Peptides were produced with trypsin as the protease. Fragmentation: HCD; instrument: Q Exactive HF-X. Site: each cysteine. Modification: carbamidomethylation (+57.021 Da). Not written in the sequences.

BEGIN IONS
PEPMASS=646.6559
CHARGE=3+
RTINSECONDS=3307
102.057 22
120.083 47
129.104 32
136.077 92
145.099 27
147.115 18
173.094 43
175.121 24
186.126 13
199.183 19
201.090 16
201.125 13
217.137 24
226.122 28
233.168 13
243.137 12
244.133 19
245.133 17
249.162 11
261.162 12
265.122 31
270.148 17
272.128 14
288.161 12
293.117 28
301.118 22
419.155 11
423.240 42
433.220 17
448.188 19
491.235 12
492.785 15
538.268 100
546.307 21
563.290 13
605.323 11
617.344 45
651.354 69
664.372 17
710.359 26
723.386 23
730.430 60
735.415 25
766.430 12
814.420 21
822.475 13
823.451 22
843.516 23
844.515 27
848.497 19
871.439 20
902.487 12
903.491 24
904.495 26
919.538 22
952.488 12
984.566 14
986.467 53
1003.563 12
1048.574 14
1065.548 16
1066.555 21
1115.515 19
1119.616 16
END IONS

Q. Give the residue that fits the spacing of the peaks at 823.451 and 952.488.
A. The difference is 129.037, which corresponds to glutamate (E), residue mass 129.043.

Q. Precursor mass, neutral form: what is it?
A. The neutral mass is 1936.946 Da, from (m/z − 1.00728) × 3.

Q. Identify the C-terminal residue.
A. Residue: arginine (R).

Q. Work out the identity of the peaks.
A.
y1 +R 175.121
y3 +TF 423.240
y4 +D 538.268
y5 +I 651.354
y6 +Y 814.420
y7 +G 871.439
y8 +N[Deamidated] 986.467
y9 +E 1115.515
b2 +GK 186.126
b5 +FTE 563.290
b6 +F 710.359
b7 +L 823.451
b8 +E 952.488
E immonium 102.057
F immonium 120.083
Y immonium 136.077

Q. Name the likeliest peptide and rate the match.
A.
#1 GKFTEFLEN[Deamidated]GYIDTFR | 0.99

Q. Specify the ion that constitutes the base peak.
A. Identity of m/z 538.268: y4 - the last 4 residues (DTFR), charge 1+.

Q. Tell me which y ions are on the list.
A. y1, y3, y4, y5, y6, y7, y8 and y9.

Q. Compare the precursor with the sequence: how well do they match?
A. Calc. m/z 646.6475, error +13.0 ppm.